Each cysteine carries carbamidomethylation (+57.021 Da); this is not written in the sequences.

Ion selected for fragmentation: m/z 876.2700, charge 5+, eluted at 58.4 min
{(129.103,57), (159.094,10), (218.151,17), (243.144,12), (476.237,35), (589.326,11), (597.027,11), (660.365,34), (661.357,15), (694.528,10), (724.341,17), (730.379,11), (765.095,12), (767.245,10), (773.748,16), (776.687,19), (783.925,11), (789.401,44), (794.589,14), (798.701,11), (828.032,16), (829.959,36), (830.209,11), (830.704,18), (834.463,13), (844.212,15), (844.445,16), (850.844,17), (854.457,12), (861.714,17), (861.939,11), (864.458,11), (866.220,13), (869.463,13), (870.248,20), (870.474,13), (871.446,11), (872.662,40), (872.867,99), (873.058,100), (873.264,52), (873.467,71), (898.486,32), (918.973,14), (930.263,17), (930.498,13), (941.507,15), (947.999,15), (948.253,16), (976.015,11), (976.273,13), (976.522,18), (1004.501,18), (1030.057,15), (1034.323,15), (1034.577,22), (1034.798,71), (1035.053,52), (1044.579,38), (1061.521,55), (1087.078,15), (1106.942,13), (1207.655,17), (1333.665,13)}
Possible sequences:
1) KNPHHSQWGDMKLYLKLQIVKRSLEVWGSQEALEEAK via the M+1 peak: fairly high
Monoisotopic mass: 4375.2899 Da; Backbone bonds with an ion: 9 of 36; Order not shown by the fragments: K1-N2, P3-I19, V20-W27, S29-Q30, A36-K37
Annotation: 129.103 y1-H2O, 159.094 imm(W), 218.151 y2, 243.144 b2, 476.237 y4, 589.326 y5, 660.365 y6, 789.401 y7, 872.662 precursor-NH3^5, 872.867 precursor-NH3^5 isotope, 1004.501 y9, 1030.057 y18++, 1061.521 y10

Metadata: The biological source of the sample is Homo sapiens. For digestion, trypsin was used. Fragmentation = HCD.